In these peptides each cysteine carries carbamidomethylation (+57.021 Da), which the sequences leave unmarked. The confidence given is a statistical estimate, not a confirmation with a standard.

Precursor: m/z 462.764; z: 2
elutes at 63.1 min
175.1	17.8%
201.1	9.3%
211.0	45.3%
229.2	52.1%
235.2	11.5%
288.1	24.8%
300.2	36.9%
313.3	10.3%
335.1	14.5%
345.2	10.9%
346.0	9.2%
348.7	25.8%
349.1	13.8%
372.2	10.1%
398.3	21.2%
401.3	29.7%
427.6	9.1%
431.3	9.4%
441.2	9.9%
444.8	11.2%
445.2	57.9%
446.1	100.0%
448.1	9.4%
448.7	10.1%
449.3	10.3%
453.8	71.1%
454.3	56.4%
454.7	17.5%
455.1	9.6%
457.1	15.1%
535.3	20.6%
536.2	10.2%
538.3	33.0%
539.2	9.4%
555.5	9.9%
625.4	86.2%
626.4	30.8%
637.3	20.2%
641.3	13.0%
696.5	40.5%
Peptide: [Acetyl]-SVASHLLR
Match probability: 99%
Modified residues: acetylation on the N-terminus | Formula: C40H69N13O12 | Matched intensity: 56% | Bond coverage: 7 of 7 | Protein: Uncharacterized protein (AB1Y20_014838, A0AB34JUY8) | Residues: 2-9 | Order not fixed by the main ion series: none
Interpreted peaks: 625.4 = y5, 453.8 = prec-H2O^2+, 229.2 = b2, 211.0 = b2-H2O, 696.5 = y6, 300.2 = b3, 538.3 = y4, 626.4 = y5 isotope, 401.3 = y3, 348.7 = y6^2+, 288.1 = y2, 398.3 = y7^2+, 637.3 = b6, 175.1 = y1, 313.3 = y5^2+, 539.2 = y4 isotope, 201.1 = a2

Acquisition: Taxon: Prymnesium parvum. Proteins were proteolysed with trypsin. Spectra were acquired by CID fragmentation; the instrument was Orbitrap Fusion. Fragment m/z values are accurate only to about 0.5.